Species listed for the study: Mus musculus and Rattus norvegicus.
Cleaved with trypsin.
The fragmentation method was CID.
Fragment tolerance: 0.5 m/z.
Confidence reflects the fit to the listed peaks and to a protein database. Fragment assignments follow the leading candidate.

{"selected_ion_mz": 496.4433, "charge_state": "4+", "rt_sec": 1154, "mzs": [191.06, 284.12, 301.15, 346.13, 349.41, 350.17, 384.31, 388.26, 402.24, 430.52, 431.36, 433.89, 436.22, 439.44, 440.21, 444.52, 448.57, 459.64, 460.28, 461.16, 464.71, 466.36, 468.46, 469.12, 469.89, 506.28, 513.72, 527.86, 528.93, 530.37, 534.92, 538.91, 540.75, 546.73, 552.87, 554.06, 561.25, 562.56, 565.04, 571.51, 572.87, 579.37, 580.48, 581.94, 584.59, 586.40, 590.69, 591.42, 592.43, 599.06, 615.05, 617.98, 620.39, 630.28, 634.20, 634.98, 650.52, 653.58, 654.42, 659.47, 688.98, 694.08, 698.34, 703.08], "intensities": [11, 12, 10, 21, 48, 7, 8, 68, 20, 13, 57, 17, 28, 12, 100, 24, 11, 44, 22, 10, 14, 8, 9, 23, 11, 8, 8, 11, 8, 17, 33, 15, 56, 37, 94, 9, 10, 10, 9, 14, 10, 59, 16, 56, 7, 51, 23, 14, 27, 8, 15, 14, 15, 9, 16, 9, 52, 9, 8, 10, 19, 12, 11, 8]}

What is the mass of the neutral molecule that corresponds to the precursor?
The neutral mass is 1981.744 Da, from (m/z − 1.00728) × 4.

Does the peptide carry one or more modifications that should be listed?
Yes, as follows: cyclisation to pyroglutamate on the N-terminus, carbamidomethylation on C4 and carbamidomethylation on C5.

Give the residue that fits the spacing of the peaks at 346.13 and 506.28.
The spacing of 160.15 matches cysteine (C) with carbamidomethylation, whose residue mass is 160.03.

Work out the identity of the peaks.
346.13: b3; 349.41: y3; 402.24: b6^2; 440.21: y11^3 or y7^2; 506.28: b4; 546.73: y13^3; 552.87: b9^2; 562.56: y9^2; 579.37: y5; 580.48: y5 M+1; 634.20: b10^2; 659.47: y11^2; 703.08: b11^2

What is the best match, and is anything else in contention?
(pyro)-QPHC(cam)C(cam)HGDEYHTESSR
Match confidence: very high, 99%

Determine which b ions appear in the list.
b3, b4, b6, b9, b10 and b11.

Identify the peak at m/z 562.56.
You are looking at y9^2 at m/z 562.56, which corresponds to the last 9 residues (DEYHTESSR), charge 2+.